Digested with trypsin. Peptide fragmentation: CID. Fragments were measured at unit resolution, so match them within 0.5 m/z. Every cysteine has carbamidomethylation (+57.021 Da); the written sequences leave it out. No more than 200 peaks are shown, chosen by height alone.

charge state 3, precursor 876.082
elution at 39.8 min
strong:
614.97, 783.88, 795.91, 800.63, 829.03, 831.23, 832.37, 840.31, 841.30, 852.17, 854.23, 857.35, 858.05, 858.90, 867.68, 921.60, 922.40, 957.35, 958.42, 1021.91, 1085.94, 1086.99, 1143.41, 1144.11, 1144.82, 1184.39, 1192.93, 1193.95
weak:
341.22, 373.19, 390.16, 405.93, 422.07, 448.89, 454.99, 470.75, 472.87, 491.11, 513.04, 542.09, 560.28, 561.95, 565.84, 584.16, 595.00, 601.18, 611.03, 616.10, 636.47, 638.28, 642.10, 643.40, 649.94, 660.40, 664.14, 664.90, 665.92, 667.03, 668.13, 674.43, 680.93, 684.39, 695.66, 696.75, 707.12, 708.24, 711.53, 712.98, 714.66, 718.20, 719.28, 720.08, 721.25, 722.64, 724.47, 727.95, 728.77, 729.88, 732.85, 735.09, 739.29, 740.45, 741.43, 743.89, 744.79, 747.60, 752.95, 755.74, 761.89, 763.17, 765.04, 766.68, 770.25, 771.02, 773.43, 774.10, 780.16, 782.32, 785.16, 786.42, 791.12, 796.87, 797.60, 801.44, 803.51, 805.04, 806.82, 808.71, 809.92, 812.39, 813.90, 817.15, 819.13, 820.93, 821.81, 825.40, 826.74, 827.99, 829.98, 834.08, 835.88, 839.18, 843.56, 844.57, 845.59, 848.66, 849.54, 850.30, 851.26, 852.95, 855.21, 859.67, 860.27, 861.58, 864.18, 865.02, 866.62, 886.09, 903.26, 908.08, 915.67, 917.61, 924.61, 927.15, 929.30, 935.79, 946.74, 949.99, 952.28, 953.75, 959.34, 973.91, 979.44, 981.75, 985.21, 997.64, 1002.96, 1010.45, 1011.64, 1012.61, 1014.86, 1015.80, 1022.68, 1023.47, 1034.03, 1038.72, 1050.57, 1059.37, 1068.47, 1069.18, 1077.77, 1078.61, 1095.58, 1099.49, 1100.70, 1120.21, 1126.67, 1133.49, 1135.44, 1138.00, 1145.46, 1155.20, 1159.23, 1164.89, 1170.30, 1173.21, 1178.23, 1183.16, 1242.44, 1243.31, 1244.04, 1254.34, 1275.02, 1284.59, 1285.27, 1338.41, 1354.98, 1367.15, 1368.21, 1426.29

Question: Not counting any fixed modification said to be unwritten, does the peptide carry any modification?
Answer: No, nothing to report.

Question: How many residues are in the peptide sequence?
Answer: 24 residues long.

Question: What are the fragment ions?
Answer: {"852.17": "y7", "773.43": "y13++", "922.40": "y16++", "614.97": "y16+++", "957.35": "y17++", "1021.91": "y18++", "1085.94": "y19++", "1143.41": "y20++", "1192.93": "y21++", "829.03": "y22+++", "341.22": "b4", "584.16": "b6", "1069.18": "b20++", "1133.49": "b21++", "1183.16": "b22++"}

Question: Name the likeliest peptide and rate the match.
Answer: AAVVDQEAPEASGEKYEYQAEVSR
How sure: 0.99
Alternative assignments: -